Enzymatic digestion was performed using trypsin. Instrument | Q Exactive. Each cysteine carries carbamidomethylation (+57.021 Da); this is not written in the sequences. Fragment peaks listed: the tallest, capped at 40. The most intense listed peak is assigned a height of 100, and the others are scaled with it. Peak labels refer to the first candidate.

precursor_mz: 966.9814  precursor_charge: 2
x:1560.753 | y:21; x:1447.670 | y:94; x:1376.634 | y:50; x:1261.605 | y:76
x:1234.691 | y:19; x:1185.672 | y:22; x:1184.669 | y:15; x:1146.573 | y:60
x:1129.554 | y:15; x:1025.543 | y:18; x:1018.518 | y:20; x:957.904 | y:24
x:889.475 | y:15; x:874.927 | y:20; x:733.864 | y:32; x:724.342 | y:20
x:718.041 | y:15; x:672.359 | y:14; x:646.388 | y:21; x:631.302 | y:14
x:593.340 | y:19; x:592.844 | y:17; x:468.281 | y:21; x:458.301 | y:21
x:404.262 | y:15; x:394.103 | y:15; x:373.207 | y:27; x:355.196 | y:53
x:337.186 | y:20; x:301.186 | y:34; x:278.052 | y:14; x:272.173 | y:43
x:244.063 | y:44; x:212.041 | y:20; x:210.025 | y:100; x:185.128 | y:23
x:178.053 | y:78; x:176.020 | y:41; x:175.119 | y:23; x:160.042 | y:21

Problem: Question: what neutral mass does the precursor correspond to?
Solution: Neutral mass = 2 × (m/z − 1.00728) = 1931.948 Da.

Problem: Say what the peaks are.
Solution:
175.12: y1
185.13: b2
355.20: b4-H2O
373.21: b4
404.26: y3
468.28: b5-H2O
631.30: y10^2
646.39: y5
672.36: b7
724.34: y12^2
874.93: y15^2
889.48: y7
1018.52: y8
1129.55: y9-NH3
1146.57: y9
1261.61: y10
1376.63: y11
1447.67: y12
1560.75: y13

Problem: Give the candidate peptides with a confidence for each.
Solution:
* LASTIADN[Deamidated]QEQDLEKTR [almost certain, 99%]